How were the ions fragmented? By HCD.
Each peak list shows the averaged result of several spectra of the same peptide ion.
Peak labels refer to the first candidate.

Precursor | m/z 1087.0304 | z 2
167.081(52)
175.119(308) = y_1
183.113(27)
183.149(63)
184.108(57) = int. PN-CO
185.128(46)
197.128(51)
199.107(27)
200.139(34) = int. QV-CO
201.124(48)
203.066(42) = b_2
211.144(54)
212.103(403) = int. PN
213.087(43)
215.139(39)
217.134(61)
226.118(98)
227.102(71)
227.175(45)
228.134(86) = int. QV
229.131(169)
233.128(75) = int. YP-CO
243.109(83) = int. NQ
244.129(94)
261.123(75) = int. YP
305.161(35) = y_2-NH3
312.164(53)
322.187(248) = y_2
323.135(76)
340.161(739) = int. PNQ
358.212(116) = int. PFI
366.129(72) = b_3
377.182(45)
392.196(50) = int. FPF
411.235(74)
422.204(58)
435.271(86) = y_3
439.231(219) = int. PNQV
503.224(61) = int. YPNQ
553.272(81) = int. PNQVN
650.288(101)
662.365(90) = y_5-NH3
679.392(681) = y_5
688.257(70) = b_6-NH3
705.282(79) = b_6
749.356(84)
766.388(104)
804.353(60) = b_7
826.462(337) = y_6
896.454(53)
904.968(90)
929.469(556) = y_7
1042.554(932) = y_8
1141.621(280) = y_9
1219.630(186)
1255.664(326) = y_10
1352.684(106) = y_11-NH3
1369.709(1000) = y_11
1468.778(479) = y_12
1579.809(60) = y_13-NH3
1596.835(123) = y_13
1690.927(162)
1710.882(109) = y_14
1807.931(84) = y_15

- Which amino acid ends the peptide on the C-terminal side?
  Arginine, i.e. R.

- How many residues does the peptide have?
  It has 18 residues.

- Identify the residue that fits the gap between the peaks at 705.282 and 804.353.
  The step is 99.071; valine (V) has residue mass 99.068 and matches it.

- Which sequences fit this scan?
  SDYPNQVNNVLCFPFIFR - 99%

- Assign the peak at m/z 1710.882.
  m/z 1710.882 is assigned as y_14, that is, the last 14 residues (NQVNNVLCFPFIFR), charge 1+.